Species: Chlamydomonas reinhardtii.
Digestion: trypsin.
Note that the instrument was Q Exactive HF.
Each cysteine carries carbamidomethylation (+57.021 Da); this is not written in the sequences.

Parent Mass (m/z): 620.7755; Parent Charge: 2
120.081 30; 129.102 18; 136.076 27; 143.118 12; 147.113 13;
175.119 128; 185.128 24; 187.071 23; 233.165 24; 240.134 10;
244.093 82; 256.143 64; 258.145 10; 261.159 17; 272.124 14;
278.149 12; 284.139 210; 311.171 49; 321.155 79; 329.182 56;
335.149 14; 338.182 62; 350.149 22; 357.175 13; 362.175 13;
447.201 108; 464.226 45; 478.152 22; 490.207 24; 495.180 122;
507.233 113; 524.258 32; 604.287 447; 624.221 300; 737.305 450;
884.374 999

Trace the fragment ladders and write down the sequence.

The precursor ion at m/z 620.7755 carries charge 2+, so its neutral mass is 1239.536 Da.

y series, read from the C-terminus, starting from water plus a proton (19.018):
y1 175.119: +156.101 = R
y2 335.149: +160.030 = C(+57.02)
y3 495.180: +160.031 = C(+57.02)
y4 624.221: +129.041 = E
y5 737.305: +113.084 = L/I
y6 884.374: +147.069 = F
From the end of the y ladder to the whole peptide (MH+): 356.17 = an unread stretch

Here is the b series, read from the N-terminus and starting from a proton (1.007):
b(n) 187.071: +186.064 = possibly W, or A + D, or E + G (order not shown)
b(n) 244.093: +57.022 = G
b(n) 357.175: +113.082 = L/I

Result: {186.064}GLFLECCR, incomplete where a mass is shown. Mass does not tell L from I, so L stands for either.

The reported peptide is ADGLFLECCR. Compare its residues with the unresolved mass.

186.064 = AD (calculated 186.064)
Total: 1239.538 Da calculated, 1239.536 Da from the precursor.

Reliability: 99%
Peak labels: 120.08 [immonium F] | 175.12 [y1] | 187.07 [b2] | 233.17 [int(LF-CO)] | 244.09 [b3] | 261.16 [int(LF)] | 329.18 [a4] | 335.15 [y2] | 357.18 [b4] | 478.15 [y3-NH3] | 495.18 [y3] | 624.22 [y4] | 737.31 [y5] | 884.37 [y6]